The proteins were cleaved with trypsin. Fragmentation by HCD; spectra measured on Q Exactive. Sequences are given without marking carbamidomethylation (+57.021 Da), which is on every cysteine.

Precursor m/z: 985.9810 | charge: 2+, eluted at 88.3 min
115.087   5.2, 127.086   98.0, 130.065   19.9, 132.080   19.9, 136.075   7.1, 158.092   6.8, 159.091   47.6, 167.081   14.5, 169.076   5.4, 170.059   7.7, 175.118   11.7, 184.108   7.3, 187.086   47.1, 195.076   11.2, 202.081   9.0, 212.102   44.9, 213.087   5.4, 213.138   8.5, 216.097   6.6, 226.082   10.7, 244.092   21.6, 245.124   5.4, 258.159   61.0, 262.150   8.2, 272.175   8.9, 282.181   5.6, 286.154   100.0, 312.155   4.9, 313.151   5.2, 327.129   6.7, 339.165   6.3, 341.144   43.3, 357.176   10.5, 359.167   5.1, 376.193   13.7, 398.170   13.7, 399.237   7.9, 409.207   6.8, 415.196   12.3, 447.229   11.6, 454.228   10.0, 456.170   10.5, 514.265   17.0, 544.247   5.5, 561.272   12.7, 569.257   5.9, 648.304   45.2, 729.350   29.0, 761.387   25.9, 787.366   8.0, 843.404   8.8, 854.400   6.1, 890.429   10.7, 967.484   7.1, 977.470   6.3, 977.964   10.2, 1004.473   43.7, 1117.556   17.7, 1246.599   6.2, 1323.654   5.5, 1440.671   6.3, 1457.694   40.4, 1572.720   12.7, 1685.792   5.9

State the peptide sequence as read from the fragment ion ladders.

For the precursor at m/z 985.9810 in charge state 2+, the neutral mass is 1969.947 Da.

Reading from the C-terminal end, the y series starts at water plus a proton (19.018):
y1 175.118: +156.100 = R
y2 262.150: +87.032 = S
y3 376.193: +114.043 = N
y4 447.229: +71.036 = A
y5 561.272: +114.043 = N
y6 648.304: +87.032 = S
y7 761.387: +113.083 = L/I
y8 890.429: +129.042 = E
y9 1004.473: +114.044 = N
y10 1117.556: +113.083 = L/I
y11 1246.599: +129.043 = E
y13 1457.694: +211.095 = a gap that could be N + P
y14 1572.720: +115.026 = D
y15 1685.792: +113.072 = L/I
Beyond the last y ion, up to the whole peptide (MH+): 285.16 = a gap that could be E + R, or V + W

b-ion ladder, read starting at the N-terminus, from a single proton (1.007):
b2 286.154: +285.147 = a gap that could be E + R, or V + W
b3 399.237: +113.083 = L/I
b4 514.265: +115.028 = D
b? 854.400: +340.135 = a gap of unknown composition
b? 967.484: +113.084 = L/I
b? 1323.654: +356.170 = a gap of unknown composition

From these steps alone: <285.147>LD<211.095>ELNELSNANSR. Leu and Ile weigh the same, so both are written L.

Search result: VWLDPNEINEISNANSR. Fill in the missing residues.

285.147 Da is VW, whose residues add up to 285.148.
211.095 Da is PN, whose residues add up to 211.096.
The whole peptide comes to 1969.949 Da, against 1969.947 measured.

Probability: 99%
Fragment matches: 158.092 y1-NH3, 159.091 W immonium, 175.118 y1, 184.108 PN-CO internal, 202.081 SN internal, 212.102 PN internal, 213.087 DP internal, 216.097 NE-CO internal, 226.082 NE-H2O internal, 244.092 NE internal, 245.124 y2-NH3, 258.159 a2, 262.150 y2, 286.154 b2, 327.129 DPN internal, 339.165 NEI-H2O internal, 341.144 PNE internal, 357.176 NEI internal, 359.167 y3-NH3, 376.193 y3, 399.237 b3, 415.196 WLD internal, 447.229 y4, 454.228 PNEI internal, 456.170 DPNE internal, 514.265 b4, 544.247 y5-NH3, 561.272 y5, 648.304 y6, 729.350 y13(2+), 761.387 y7, 843.404 y15(2+), 854.400 b7, 890.429 y8, 967.484 b8, 977.470 precursor-NH3(2+), 977.964 precursor-NH3(2+) iso1, 1004.473 y9, 1117.556 y10, 1246.599 y11, 1323.654 b11, 1440.671 y13-NH3, 1457.694 y13, 1572.720 y14, 1685.792 y15